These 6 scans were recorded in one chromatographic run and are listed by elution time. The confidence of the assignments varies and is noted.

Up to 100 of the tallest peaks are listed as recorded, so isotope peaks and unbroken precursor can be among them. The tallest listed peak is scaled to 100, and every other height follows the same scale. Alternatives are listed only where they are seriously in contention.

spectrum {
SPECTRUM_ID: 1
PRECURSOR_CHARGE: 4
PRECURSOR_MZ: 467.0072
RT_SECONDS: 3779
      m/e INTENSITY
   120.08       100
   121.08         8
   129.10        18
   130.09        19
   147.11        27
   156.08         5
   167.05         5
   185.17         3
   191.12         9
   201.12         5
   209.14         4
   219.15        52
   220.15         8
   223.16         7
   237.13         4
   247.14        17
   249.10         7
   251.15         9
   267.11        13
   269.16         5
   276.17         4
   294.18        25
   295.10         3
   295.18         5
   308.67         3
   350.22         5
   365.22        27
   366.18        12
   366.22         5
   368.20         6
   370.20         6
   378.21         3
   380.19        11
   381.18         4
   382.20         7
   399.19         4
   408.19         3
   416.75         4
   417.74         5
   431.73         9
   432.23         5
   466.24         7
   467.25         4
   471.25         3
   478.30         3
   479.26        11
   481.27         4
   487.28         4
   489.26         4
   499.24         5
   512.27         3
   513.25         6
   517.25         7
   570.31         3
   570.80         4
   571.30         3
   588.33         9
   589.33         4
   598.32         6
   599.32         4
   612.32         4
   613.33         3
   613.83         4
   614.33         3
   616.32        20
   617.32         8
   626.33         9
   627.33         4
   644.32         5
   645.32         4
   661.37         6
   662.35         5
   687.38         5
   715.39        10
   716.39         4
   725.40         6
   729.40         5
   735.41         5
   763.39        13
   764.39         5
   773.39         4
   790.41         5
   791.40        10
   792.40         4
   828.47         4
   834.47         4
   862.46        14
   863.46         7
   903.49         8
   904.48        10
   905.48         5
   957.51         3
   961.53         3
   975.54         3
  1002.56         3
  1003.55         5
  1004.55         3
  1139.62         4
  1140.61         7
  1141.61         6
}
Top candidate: VFVEHIHVLEN[Ammonia-loss]SLAFK
Posterior probability: 40%
Close rivals: none of these - 60%
Fragment matches: 147.11 = y1, 294.18 = y2, 365.22 = y3, 478.30 = y4, 662.35 = y6, 791.40 = y7, 904.48 = y8, 1003.55 = y9, 1140.61 = y10, 570.80 = y10++, 247.14 = b2, 612.32 = b5, 725.40 = b6, 862.46 = b7, 431.73 = b7++, 961.53 = b8, 481.27 = b8++, 129.10 = y1-H2O, 130.09 = y1-NH3, 276.17 = y2-H2O, 645.32 = y6-NH3, 773.39 = y7-H2O, 219.15 = a2, 834.47 = a7, 201.12 = internal SL, 209.14 = internal HV-CO, 223.16 = internal HI-CO, 237.13 = internal HV, 249.10 = internal EH-H2O, 251.15 = internal HI, 267.11 = internal EH, 350.22 = internal IHV, 366.18 = internal VEH, 380.19 = internal EHI, 479.26 = internal VEHI, 487.28 = internal HIHV, 513.25 = internal FVEH, 517.25 = internal EHIH, 120.08 = imm. F, 121.08 = imm. F isotope, 220.15 = a2 isotope, 295.18 = y2 isotope, 366.22 = y3 isotope, 432.23 = b7++ isotope, 571.30 = y10++ isotope, 792.40 = y7 isotope, 863.46 = b7 isotope, 905.48 = y8 isotope, 1004.55 = y9 isotope, 1141.61 = y10 isotope

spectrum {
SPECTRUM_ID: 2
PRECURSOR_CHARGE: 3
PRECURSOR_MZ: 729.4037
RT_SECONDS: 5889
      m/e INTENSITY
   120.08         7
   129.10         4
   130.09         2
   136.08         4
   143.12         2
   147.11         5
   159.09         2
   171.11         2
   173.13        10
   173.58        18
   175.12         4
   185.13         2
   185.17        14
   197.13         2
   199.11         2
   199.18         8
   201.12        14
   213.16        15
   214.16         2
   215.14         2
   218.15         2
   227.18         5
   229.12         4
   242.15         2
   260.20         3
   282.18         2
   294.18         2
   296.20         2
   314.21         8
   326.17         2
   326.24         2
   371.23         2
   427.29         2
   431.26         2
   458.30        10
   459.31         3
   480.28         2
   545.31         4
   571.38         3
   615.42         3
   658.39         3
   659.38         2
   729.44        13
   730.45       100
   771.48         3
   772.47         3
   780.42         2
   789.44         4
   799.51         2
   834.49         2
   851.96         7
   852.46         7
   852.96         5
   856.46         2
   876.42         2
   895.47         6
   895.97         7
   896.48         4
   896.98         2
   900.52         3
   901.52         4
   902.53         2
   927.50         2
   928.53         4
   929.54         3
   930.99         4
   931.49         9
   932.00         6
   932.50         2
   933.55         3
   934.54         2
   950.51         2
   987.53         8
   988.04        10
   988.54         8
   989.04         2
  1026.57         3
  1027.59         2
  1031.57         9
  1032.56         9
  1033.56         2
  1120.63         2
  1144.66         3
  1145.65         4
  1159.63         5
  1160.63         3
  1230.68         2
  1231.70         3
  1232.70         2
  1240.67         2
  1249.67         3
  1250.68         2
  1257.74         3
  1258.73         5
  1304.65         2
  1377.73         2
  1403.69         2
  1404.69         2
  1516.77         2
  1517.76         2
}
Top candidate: VLLASPDLQEAVEEVLPTLK and a sodium ion in place of a proton (+21.982 Da), position not fixed by the fragments
Posterior probability: 90%
Protein: Long-chain fatty acid transport protein 2 (Slc27a2, O35488) | Taxon: Mus musculus
Fragment matches: 147.11 = y1, 260.20 = y2, 458.30 = y4, 571.38 = y5, 799.51 = y7, 950.51 = y8, 1120.63 = y10, 1249.67 = y11, 1377.73 = y12, 851.96 = y15++, 895.47 = y16++, 930.99 = y17++, 987.53 = y18++, 213.16 = b2, 326.24 = b3, 1516.77 = b14, 129.10 = y1-H2O, 130.09 = y1-NH3, 1031.57 = y9-H2O, 185.17 = a2, 326.17 = internal PDL, 214.16 = b2 isotope, 459.31 = y4 isotope, 852.46 = y15++ isotope, 852.96 = y15++ 2nd isotope, 895.97 = y16++ isotope, 896.48 = y16++ 2nd isotope, 896.98 = y16++ 3rd isotope, 931.49 = y17++ isotope, 932.00 = y17++ 2nd isotope, 932.50 = y17++ 3rd isotope, 988.04 = y18++ isotope, 988.54 = y18++ 2nd isotope, 989.04 = y18++ 3rd isotope, 1032.56 = y9-H2O isotope, 1033.56 = y9-H2O 2nd isotope, 1250.68 = y11 isotope

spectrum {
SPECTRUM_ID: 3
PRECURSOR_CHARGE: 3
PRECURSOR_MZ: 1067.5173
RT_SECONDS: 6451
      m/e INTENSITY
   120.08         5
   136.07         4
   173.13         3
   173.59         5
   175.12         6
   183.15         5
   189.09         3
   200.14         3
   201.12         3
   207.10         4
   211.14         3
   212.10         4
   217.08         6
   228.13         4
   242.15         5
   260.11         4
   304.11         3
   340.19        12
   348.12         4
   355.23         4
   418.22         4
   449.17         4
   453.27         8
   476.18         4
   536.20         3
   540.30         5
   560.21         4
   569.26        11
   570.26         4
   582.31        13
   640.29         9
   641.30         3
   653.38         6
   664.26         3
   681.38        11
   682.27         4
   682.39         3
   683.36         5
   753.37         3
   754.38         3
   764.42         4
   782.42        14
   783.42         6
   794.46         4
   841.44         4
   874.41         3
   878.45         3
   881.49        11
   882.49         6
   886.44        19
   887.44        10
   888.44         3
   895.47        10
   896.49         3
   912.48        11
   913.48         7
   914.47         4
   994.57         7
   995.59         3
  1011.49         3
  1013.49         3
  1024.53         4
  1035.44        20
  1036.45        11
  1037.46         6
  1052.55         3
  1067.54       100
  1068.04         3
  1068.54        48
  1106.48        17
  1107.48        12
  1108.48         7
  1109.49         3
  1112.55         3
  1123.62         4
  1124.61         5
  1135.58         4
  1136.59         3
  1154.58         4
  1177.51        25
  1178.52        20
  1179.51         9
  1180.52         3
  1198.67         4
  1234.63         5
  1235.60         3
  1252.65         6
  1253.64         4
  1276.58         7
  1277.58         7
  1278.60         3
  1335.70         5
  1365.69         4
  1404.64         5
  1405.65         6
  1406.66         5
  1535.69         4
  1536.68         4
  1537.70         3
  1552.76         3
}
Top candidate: QLISGNLDAPEGGLDAIMQVAAC[Methylthio]PEEIGWR at M+1
Posterior probability: 99%
Chemical formula: C137H219N37O45S3 | Theoretical neutral mass: 3198.5148 Da | Protein: Integrin beta-2 (Itgb2, P11835) | Taxon: Mus musculus
Fragment matches: 175.12 = y1, 418.22 = y3, 886.44 = y7, 1035.44 = y8, 1106.48 = y9, 1177.51 = y10, 1276.58 = y11, 1404.64 = y12, 1535.69 = y13, 242.15 = b2, 355.23 = b3, 841.44 = b8, 912.48 = b9, 1365.69 = b14, 1235.60 = b13-NH3, 228.13 = internal GGL, 569.26 = internal PEGGLD, 570.26 = internal PEGGLD isotope, 887.44 = y7 isotope, 888.44 = y7 2nd isotope, 913.48 = b9 isotope, 1036.45 = y8 isotope, 1037.46 = y8 2nd isotope, 1107.48 = y9 isotope, 1108.48 = y9 2nd isotope, 1178.52 = y10 isotope, 1179.51 = y10 2nd isotope, 1180.52 = y10 3rd isotope, 1277.58 = y11 isotope, 1278.60 = y11 2nd isotope, 1405.65 = y12 isotope, 1406.66 = y12 2nd isotope, 1536.68 = y13 isotope, 1537.70 = y13 2nd isotope

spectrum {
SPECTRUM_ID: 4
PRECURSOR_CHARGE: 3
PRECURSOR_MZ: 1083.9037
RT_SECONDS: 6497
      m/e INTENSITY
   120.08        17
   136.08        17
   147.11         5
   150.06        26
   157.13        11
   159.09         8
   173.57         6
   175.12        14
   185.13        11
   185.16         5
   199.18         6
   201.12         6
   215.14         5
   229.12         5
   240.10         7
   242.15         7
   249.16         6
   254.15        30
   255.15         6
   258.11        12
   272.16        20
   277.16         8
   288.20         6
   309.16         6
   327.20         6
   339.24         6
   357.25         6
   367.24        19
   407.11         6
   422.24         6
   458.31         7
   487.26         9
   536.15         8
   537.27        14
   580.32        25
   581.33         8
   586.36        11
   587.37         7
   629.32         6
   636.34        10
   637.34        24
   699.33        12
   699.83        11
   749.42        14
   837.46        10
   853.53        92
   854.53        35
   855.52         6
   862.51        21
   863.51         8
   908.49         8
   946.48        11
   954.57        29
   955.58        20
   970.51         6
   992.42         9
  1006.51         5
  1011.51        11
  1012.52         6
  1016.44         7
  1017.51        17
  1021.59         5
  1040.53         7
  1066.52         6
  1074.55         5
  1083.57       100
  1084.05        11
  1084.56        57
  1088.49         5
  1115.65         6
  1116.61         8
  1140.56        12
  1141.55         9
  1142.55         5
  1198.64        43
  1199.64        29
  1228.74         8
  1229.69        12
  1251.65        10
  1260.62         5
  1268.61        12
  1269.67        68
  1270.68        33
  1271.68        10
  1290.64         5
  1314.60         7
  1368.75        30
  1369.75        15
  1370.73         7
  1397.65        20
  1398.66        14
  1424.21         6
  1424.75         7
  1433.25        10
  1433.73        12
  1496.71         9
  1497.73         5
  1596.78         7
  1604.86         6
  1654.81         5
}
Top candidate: ALSIPPNIDVLLC[Methylthio]EQEVVADETPAVQAVLR at M+1
Posterior probability: 90%
Chemical formula: C142H238N36O46S2 | Theoretical neutral mass: 3247.6832 Da | Protein: ATP-binding cassette sub-family F member 1 (Abcf1, Q6P542) | Taxon: Mus musculus
Fragment matches: 175.12 = y1, 288.20 = y2, 458.31 = y4, 586.36 = y5, 853.53 = y8, 954.57 = y9, 1198.64 = y11, 1269.67 = y12, 1368.75 = y13, 185.13 = b2, 272.16 = b3, 1424.21 = y26-NH3++, 254.15 = b3-H2O, 367.24 = b4-H2O, 1115.65 = b11-H2O, 157.13 = a2, 1083.57 = precursor+++, 309.16 = internal PPN, 407.11 = internal C[Methylthio]EQ, 536.15 = internal C[Methylthio]EQE, 537.27 = internal PPNID, 636.34 = internal PPNIDV, 255.15 = b3-H2O isotope, 587.37 = y5 isotope, 637.34 = internal PPNIDV isotope, 854.53 = y8 isotope, 955.58 = y9 isotope, 1199.64 = y11 isotope, 1270.68 = y12 isotope, 1271.68 = y12 2nd isotope, 1369.75 = y13 isotope

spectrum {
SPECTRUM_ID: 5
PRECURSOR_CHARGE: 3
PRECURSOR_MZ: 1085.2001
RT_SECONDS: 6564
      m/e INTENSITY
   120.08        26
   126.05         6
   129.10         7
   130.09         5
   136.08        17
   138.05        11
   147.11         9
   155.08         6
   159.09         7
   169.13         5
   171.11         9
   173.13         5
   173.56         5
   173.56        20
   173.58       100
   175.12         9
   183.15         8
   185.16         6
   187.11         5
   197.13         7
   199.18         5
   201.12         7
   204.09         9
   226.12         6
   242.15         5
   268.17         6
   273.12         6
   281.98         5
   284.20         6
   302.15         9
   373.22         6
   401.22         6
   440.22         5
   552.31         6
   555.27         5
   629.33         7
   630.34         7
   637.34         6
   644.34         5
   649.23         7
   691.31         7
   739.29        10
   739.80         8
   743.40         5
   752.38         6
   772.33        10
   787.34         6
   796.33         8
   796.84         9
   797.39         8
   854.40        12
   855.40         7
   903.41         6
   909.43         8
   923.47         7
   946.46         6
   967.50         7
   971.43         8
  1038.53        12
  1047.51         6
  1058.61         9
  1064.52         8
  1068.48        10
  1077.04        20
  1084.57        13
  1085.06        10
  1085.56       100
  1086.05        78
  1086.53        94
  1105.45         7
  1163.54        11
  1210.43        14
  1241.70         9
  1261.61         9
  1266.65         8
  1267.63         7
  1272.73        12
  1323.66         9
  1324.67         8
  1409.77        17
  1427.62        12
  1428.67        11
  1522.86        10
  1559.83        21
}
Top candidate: SANYC[Methylthio]HTSQGDPIGLILLGEVALGNMYELK at M+1
Posterior probability: 90%
Chemical formula: C142H226N36O45S3 | Theoretical neutral mass: 3251.5665 Da | Protein: Poly [ADP-ribose] polymerase (Parp1, Q921K2) | Taxon: Mus musculus
Fragment matches: 147.11 = y1, 552.31 = y4, 797.39 = y6, 854.40 = y7, 967.50 = y8, 1038.53 = y9, 1266.65 = y11, 1323.66 = y12, 273.12 = b3, 1210.43 = b11, 739.29 = b14++, 129.10 = y1-H2O, 130.09 = y1-NH3, 136.08 = imm. Y, 739.80 = b14++ isotope, 855.40 = y7 isotope, 1324.67 = y12 isotope

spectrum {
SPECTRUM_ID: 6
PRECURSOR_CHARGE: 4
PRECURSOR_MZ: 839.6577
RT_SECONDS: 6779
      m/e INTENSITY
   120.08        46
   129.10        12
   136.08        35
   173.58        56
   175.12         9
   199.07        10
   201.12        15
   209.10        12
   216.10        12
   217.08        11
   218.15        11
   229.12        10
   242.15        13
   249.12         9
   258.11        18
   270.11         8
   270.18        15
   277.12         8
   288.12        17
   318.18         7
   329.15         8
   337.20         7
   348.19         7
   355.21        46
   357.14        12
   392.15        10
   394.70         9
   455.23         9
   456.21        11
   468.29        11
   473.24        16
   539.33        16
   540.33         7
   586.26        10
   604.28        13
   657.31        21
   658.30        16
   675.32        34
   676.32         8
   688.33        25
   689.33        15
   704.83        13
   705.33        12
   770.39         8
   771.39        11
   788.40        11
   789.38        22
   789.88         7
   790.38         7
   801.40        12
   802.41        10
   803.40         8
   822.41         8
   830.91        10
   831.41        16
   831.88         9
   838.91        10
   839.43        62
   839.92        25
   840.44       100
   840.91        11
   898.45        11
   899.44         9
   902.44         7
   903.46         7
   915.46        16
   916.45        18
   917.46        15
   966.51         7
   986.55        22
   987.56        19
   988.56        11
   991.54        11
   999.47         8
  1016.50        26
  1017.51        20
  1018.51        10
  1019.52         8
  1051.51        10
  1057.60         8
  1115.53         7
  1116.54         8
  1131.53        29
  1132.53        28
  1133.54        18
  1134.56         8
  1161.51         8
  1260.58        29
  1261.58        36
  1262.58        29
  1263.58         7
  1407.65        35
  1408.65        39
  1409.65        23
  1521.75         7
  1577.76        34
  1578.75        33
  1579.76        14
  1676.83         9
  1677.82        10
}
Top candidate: QSSAVMALQEASEAYLVGLFEDTNLC[Methylthio]AIHAK
Posterior probability: 99%
Chemical formula: C145H231N37O48S3 | Theoretical neutral mass: 3354.5934 Da | Mass error: +2.5 ppm
Fragment matches: 218.15 = y2, 355.21 = y3, 468.29 = y4, 539.33 = y5, 688.33 = y6, 801.40 = y7, 915.46 = y8, 1016.50 = y9, 1131.53 = y10, 1260.58 = y11, 1407.65 = y12, 1577.76 = y14, 789.38 = y14++, 1676.83 = y15, 216.10 = b2, 473.24 = b5, 604.28 = b6, 675.32 = b7, 788.40 = b8, 916.45 = b9, 1116.54 = b11, 129.10 = y1-H2O, 201.12 = y2-NH3, 337.20 = y3-H2O, 999.47 = y9-NH3, 199.07 = b2-NH3, 357.14 = b4-NH3, 455.23 = b5-H2O, 456.21 = b5-NH3, 586.26 = b6-H2O, 657.31 = b7-H2O, 658.30 = b7-NH3, 770.39 = b8-H2O, 898.45 = b9-H2O, 209.10 = internal HA, 217.08 = internal SE, 242.15 = internal LQ, 249.12 = internal FE-CO, 258.11 = internal QE, 270.11 = internal EAS-H2O, 270.18 = internal LVG, 277.12 = internal FE, 288.12 = internal EAS, 318.18 = internal GLF, 329.15 = internal QEA, 348.19 = internal AYL, 392.15 = internal FED, 120.08 = imm. F, 136.08 = imm. Y, 540.33 = y5 isotope, 676.32 = b7 isotope, 689.33 = y6 isotope, 789.88 = y14++ isotope, 790.38 = y14++ 2nd isotope, 802.41 = y7 isotope, 899.44 = b9-H2O isotope, 917.46 = b9 isotope, 1017.51 = y9 isotope, 1018.51 = y9 2nd isotope, 1132.53 = y10 isotope, 1133.54 = y10 2nd isotope, 1261.58 = y11 isotope, 1262.58 = y11 2nd isotope, 1263.58 = y11 3rd isotope, 1408.65 = y12 isotope, 1409.65 = y12 2nd isotope, 1578.75 = y14 isotope, 1579.76 = y14 2nd isotope, 1677.82 = y15 isotope

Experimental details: Sample origin: Mus musculus. The study compares the lacrimal gland proteome of a mouse model of Sjögren's disease and aqueous-deficient dry eye with wild-type control mice. Lacrimal glands from 38-week-old male NOD-derived NOR/LtJ mice and age- and sex-matched BALB/c controls were analysed by label-free quantitative proteomics. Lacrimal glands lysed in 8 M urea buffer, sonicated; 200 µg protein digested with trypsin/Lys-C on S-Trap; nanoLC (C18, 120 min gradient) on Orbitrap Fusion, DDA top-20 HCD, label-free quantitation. Recorded for this sample: material: lacrimal gland; strain: NOR/LtJ (NOD-derived); health: Sjögren's disease model (dry eye); time: 38 weeks of age; extract: urea lysate, S-Trap tryptic digest. The proteins had been digested by trypsin. Instrument: Orbitrap Fusion ETD, HCD.